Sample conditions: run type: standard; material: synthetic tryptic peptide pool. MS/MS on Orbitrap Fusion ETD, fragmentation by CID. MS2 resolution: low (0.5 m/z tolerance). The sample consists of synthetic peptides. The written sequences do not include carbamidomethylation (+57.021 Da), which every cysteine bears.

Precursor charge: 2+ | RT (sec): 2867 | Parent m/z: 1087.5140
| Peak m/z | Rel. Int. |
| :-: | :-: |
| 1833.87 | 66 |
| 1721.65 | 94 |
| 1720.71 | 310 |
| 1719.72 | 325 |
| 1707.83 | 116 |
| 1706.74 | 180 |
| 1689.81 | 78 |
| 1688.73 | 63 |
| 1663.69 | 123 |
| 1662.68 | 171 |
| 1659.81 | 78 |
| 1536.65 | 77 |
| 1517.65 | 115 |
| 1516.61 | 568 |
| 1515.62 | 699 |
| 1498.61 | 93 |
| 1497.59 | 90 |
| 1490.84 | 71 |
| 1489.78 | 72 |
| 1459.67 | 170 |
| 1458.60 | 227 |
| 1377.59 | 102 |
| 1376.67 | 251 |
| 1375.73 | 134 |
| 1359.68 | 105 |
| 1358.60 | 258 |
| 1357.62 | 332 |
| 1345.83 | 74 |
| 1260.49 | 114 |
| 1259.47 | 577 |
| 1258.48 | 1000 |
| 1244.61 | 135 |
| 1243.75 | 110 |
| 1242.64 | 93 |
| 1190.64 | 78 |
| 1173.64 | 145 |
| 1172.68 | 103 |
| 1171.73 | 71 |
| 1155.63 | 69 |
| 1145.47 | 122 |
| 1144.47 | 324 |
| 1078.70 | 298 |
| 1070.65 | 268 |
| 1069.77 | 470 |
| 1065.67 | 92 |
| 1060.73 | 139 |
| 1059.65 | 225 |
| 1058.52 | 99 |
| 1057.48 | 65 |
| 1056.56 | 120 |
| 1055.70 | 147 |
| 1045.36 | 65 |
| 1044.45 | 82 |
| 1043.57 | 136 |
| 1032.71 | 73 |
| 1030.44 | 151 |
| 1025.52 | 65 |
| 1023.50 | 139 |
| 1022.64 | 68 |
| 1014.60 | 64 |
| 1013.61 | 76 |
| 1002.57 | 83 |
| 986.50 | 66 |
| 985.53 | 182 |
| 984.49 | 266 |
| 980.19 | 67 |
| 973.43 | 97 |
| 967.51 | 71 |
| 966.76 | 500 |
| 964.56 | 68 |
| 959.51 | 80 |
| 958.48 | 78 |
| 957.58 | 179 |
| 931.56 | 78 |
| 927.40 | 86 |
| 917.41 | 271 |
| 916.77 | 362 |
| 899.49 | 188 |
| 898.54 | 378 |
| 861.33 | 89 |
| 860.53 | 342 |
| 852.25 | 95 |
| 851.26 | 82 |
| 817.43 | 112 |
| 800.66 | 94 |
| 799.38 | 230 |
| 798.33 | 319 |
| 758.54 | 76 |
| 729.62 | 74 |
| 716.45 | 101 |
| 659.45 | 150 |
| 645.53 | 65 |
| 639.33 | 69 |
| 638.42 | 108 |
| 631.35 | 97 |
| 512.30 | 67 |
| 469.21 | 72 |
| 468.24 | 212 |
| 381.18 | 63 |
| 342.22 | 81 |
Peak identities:
y3	381.18
y4	468.24
y6	638.42
y7	798.33
y8	927.40
y9	984.49
y10	1144.47
y11	1258.48
y12	1357.62
y13	1458.60
y14	1515.62
y14++	758.54
y15	1662.68
y16	1719.72
y16++	860.53
y17++	916.77
y18++	966.76
b3	342.22
b5	512.30
b6	659.45
b7	716.45
b8	817.43
b10	1030.44
b11	1190.64
b13	1376.67
b14	1536.65
b16	1706.74
y14-H2O	1497.59
y14-NH3	1498.61
y18-H2O++	957.58
b9-H2O	898.54
b10-NH3	1013.61
b11-NH3	1173.64
b16-H2O	1688.73
b16-NH3	1689.81
a6	631.35
a10	1002.57
precursor-H2O++	1078.70
y4 13C	469.21
b9-H2O 13C	899.49
y9 13C	985.53
y10 13C	1145.47
y11 13C	1259.47
b13 13C	1377.59
y13 13C	1459.67
y14 13C	1516.61
y15 13C	1663.69
b16 13C	1707.83
y16 13C	1720.71
Possible identities:
  IEVLGFGTVNCGECGLSFSK | 99%
Molecular formula: C94H148N24O31S2
Calculated mass: 2173.0184 Da
Mass error: -2.3 ppm
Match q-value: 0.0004
Neutral mass: 2173.013 Da